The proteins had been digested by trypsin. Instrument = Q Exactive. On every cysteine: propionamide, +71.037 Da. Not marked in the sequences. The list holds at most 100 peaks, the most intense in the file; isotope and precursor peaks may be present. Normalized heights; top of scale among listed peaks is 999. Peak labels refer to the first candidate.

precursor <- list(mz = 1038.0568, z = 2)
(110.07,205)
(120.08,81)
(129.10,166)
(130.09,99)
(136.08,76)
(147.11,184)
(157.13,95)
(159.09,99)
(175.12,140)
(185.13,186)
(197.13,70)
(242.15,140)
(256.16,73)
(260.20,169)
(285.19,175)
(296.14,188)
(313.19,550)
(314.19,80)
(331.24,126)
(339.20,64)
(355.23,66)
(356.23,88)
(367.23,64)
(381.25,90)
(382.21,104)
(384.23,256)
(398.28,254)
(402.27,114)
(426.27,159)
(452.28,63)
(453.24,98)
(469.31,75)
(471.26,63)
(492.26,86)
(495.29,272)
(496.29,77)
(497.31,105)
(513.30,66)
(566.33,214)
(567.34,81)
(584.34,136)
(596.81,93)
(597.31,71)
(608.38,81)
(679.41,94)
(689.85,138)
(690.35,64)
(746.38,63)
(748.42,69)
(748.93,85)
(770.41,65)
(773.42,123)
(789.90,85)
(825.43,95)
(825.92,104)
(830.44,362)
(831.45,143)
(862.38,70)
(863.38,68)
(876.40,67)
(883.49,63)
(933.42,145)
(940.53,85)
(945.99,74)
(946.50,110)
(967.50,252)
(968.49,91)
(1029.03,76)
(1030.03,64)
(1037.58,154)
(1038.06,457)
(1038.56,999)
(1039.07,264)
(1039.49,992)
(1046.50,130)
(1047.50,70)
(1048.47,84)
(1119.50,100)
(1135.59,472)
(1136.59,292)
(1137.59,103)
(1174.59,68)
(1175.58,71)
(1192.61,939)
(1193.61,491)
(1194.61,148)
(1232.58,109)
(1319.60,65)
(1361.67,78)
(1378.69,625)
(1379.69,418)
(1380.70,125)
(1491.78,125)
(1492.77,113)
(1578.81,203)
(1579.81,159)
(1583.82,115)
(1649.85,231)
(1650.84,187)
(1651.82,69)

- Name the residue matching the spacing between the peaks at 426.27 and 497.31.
  The residue matching the gap of 71.04 is alanine (A), residue mass 71.04.

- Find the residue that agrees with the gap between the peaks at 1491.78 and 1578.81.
  The difference is 87.03, which corresponds to serine (S), residue mass 87.03.

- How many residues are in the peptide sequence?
  22 residues.

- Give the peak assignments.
  y1 +K 147.11, y2 +L 260.20, y3 +A 331.24, y4 +A 402.27, y8 773.42, y9 +G 830.44, y10 +H 967.50, y12 +PA 1135.59, y13 +G 1192.61, y13++ 596.81, y14 +W 1378.69, y14++ 689.85, y15 +L 1491.78, y15++ 746.38, y16 +S 1578.81, y16++ 789.90, y17 +A 1649.85, y17++ 825.43, y20++ +AGI 945.99, b2 +IA 185.13, b3 +A 256.16, b4 +G 313.19, b5 +I 426.27, b6 +A 497.31, b7 +S 584.34, b9 +LW 883.49, b10 +G 940.53, y1-H2O 129.10, y1-NH3 130.09, y5-H2O 513.30, y13-H2O 1174.59, y13-NH3 1175.58, y14-NH3 1361.67, b7-H2O 566.33, b8-H2O 679.41, a2 157.13, a4 285.19, a5 398.28, precursor-H2O++ 1029.03, precursor++ 1038.06, int. AGI 242.15, H immonium 110.07, W immonium 159.09, b4 13C 314.19, b7-H2O 13C 567.34, y13++ 13C 597.31, y14++ 13C 690.35, y17++ 13C 825.92, y9 13C 831.45, precursor++ 13C 1038.56, y12 13C 1136.59, y12 13C2 1137.59, y13 13C 1193.61, y13 13C2 1194.61, y14 13C 1379.69, y14 13C2 1380.70, y16 13C 1579.81, y17 13C 1650.84

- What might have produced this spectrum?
  IAAGIASLWGPAHGGANEAALK
P(correct): 99%